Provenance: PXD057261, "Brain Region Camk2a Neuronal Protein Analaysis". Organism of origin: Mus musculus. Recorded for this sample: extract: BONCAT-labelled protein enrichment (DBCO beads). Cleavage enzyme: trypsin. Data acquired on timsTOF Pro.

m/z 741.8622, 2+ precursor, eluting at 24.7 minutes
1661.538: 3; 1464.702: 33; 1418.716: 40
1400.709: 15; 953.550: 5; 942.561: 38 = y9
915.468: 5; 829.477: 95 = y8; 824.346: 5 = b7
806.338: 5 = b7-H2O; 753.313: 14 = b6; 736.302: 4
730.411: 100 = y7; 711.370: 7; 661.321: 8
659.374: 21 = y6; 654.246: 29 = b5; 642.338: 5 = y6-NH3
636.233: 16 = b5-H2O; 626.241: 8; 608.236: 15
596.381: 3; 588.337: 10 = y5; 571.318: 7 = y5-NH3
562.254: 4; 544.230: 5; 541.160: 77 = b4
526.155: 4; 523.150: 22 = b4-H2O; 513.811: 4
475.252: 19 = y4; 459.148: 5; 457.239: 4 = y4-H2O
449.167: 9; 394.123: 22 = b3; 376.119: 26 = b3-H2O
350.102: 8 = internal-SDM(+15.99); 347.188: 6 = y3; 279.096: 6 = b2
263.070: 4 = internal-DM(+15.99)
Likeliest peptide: (+27.99)-YSDM(+15.99)IVAAIQAEK
Confidence: probable
Molecular formula: C64H103N15O23S | Precursor mass error: +1.8 ppm | Bond coverage: 9 of 12 | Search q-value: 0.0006